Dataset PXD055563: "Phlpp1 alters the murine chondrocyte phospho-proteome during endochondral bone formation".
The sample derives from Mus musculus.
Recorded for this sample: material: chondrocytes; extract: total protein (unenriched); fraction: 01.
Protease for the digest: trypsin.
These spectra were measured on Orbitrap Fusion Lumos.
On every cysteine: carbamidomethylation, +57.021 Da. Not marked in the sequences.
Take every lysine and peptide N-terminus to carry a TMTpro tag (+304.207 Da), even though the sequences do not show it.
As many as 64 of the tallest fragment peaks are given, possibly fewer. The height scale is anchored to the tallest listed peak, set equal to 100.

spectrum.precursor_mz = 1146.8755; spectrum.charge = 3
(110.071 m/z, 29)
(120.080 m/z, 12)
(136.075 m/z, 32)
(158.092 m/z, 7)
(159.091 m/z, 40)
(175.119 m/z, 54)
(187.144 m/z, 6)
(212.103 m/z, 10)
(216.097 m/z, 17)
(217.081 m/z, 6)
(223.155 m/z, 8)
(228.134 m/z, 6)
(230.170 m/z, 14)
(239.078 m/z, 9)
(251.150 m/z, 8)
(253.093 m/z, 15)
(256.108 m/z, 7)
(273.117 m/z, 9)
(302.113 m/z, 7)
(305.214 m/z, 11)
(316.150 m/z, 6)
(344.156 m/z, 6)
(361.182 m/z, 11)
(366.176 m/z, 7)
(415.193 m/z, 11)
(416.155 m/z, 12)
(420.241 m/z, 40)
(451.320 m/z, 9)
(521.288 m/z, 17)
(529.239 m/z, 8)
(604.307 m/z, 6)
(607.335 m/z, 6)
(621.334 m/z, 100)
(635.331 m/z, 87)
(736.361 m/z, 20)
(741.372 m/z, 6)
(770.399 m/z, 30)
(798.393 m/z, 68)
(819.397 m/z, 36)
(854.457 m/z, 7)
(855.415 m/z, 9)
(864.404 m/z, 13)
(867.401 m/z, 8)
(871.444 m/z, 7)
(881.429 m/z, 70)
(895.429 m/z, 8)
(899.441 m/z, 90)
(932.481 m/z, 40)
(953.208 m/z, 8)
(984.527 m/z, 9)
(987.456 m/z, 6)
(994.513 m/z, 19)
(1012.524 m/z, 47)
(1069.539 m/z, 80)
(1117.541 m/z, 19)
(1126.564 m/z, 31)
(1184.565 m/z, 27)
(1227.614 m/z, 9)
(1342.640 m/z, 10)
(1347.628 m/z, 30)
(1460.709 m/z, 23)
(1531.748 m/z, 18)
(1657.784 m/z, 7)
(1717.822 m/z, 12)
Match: DTNYTLNTDSLDW[+15.9949]ALYDHLMDFLADR, favoured; alternatively DTNYTLNTDSLDWALYDHLM[+15.9949]DFLADR, outside chance
Protein: Complement component 1 Q subcomponent-binding protein, mitochondrial (C1qbp, O35658); Residues: 217-242; Organism: Mus musculus
Ions assigned for the leading candidate: y(5) at 621.334 | b(5) at 899.441 | b(3) at 635.331 | b(5)-H2O at 881.429 | b(4) at 798.393 | y(1) at 175.119 | b(6) at 1012.524 | immonium W at 159.091 | b(1) at 420.241 | immonium Y at 136.075 | b(7) at 1126.564 | a(4) at 770.399 | immonium H at 110.071 | y(6) at 736.361 | b(6)-H2O at 994.513 | y(9) at 1117.541 | b(2) at 521.288 | internal TN at 216.097 | internal DH at 253.093 | immonium F at 120.080 | internal YDH at 416.155 | y(3) at 361.182 | cleaved tag at 305.214 | b(9) at 1342.640 | b(8) at 1227.614 | y(2)-NH3 at 273.117 | a(6) at 984.527 | internal HL-CO at 223.155 | internal HL at 251.150 | y(7) at 867.401 | internal LYDH at 529.239 | b(12) at 1657.784 | internal DHL at 366.176 | y(1)-NH3 at 158.092 | a(5) at 871.444 | y(5)-NH3 at 604.307 | y(3)-NH3 at 344.156 | a(3) at 607.335 | internal DSL at 316.150 | internal TD at 217.081 | internal LN at 228.134